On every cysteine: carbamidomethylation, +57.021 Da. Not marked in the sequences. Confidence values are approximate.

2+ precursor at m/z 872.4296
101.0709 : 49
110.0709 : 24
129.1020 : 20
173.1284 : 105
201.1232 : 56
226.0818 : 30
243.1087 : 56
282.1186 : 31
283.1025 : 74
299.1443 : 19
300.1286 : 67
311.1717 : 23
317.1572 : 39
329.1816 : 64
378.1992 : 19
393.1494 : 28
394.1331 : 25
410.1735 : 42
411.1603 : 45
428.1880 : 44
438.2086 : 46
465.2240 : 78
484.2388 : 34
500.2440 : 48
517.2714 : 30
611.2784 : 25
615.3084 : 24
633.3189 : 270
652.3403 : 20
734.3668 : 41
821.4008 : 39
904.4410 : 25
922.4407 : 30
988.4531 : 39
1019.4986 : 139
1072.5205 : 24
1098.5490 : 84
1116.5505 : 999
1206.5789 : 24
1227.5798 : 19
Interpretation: SIQNGQPPTSTPASSGSK [99%]
Matched intensity: 79%
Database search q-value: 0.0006
Neutral mass: 1742.845 Da
Order not fixed by the main ion series: S1-I2, N4-G5, P12-S14, S15-K18
Annotation:
101.0709 : 49 imm(Q)
110.0709 : 24 unassigned
129.1020 : 20 y1-H2O
173.1284 : 105 a2
201.1232 : 56 b2
226.0818 : 30 unassigned
243.1087 : 56 internal QN
282.1186 : 31 unassigned
283.1025 : 74 unassigned
299.1443 : 19 unassigned
300.1286 : 67 internal QNG
311.1717 : 23 b3-H2O
317.1572 : 39 unassigned
329.1816 : 64 b3
378.1992 : 19 y4
393.1494 : 28 unassigned
394.1331 : 25 unassigned
410.1735 : 42 unassigned
411.1603 : 45 unassigned
428.1880 : 44 internal QNGQ
438.2086 : 46 unassigned
465.2240 : 78 unassigned
484.2388 : 34 internal PPTST
500.2440 : 48 b5
517.2714 : 30 unassigned
611.2784 : 25 b6-NH3
615.3084 : 24 y7-H2O
633.3189 : 270 y7
652.3403 : 20 unassigned
734.3668 : 41 y8
821.4008 : 39 y9
904.4410 : 25 y10-H2O
922.4407 : 30 y10
988.4531 : 39 unassigned
1019.4986 : 139 y11
1072.5205 : 24 unassigned
1098.5490 : 84 y12-H2O
1116.5505 : 999 y12
1206.5789 : 24 unassigned
1227.5798 : 19 y13-NH3

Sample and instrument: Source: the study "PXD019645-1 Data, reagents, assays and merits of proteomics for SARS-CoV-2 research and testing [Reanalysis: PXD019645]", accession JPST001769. Cleaved with trypsin. MS instrument: Orbitrap Fusion Lumos.